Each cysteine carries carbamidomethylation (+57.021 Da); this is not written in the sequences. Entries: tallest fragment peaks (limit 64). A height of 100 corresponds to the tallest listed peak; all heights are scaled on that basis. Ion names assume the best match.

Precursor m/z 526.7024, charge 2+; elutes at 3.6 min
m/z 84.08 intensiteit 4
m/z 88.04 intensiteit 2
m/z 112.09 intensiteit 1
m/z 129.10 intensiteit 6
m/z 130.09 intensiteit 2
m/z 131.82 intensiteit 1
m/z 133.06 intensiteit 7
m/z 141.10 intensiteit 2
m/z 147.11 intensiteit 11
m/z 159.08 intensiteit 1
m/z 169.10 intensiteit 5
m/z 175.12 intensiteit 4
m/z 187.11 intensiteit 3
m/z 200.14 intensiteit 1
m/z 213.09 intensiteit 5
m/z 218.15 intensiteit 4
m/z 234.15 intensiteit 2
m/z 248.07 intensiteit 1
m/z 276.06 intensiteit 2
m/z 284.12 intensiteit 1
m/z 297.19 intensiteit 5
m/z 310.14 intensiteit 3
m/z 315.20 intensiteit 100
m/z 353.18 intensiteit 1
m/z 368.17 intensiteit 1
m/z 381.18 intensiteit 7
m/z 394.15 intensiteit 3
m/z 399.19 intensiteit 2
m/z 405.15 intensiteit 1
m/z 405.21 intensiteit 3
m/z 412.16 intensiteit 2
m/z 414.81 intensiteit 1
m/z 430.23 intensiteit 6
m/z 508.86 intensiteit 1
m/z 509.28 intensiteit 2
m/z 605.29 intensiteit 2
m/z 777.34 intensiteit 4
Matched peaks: {"147.11": "y1 +K", "234.15": "y2 +S", "405.21": "y4 +GN", "605.29": "y6 +AE", "777.34": "y8 +GD", "276.06": "b2 +DC", "129.10": "y1-H2O", "130.09": "y1-NH3", "88.04": "a1", "248.07": "a2", "84.08": "imm K-NH3"}
Putative IDs: {"DCGDAEGNSK": 0.90}
Formula: C38H61N13O20S
Mass error: +2.5 ppm
Bond coverage: 5 of 9
Protein: mRNA cap guanine-N(7) methyltransferase (RNMT, O43148)
Location: 94-103
Measured neutral mass: 1051.390 Da

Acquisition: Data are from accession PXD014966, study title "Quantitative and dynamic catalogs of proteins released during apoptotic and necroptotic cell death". Species of origin: Homo sapiens. The sample: time: 7 h; method: label-free. Proteins were subjected to digestion with trypsin. MS/MS fragmentation: HCD.